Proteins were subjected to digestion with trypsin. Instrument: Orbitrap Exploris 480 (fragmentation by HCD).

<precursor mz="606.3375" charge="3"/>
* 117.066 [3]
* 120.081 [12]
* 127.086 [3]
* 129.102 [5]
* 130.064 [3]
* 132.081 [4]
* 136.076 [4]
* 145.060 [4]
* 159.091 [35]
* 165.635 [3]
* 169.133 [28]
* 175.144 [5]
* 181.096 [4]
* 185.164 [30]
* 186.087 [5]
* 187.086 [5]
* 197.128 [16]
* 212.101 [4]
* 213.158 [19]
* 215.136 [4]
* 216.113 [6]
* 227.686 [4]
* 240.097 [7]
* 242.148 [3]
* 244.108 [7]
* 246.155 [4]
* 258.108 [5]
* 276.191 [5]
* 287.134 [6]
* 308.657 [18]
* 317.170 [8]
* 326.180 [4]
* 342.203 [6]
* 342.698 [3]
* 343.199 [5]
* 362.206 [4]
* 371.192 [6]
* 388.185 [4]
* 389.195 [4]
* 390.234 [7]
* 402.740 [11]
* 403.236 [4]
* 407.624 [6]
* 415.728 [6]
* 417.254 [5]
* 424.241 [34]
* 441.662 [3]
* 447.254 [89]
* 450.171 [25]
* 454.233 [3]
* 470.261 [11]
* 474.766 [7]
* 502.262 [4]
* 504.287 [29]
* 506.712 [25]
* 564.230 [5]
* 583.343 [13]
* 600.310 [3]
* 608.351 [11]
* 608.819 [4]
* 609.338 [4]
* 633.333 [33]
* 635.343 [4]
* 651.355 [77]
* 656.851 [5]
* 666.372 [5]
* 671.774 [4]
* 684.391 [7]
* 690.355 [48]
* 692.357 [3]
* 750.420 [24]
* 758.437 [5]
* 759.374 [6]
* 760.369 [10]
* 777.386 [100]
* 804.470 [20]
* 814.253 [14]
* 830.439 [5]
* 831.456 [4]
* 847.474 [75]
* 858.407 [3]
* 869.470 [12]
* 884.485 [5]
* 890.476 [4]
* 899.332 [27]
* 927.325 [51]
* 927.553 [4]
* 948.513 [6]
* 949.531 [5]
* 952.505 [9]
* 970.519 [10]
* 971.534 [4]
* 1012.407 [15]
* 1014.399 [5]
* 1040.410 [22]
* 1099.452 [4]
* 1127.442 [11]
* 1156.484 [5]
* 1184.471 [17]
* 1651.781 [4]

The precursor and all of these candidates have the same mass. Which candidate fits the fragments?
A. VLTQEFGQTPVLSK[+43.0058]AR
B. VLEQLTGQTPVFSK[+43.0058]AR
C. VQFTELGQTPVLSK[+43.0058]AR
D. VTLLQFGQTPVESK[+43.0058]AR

Answer: B
Matched b and y fragment ions: 4 for A, 17 for B, 3 for C and 5 for D.

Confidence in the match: high
Peak annotations:
m/z 120.081: immonium F
m/z 185.164: a2
m/z 213.158: b2
m/z 246.155: y2
m/z 287.134: internal TGQ
m/z 326.180: y5^2
m/z 342.203: b3
m/z 371.192: internal LEQ
m/z 415.728: y7-17^2
m/z 417.254: y3
m/z 424.241: y7^2
m/z 470.261: b4
m/z 474.766: y8^2
m/z 504.287: y4
m/z 583.343: b5
m/z 608.819: y11-18^2
m/z 651.355: y5
m/z 666.372: b6-18
m/z 684.391: b6
m/z 750.420: y6
m/z 830.439: y7-17
m/z 847.474: y7
m/z 869.470: b8
m/z 948.513: y8
m/z 952.505: b9-18
m/z 970.519: b9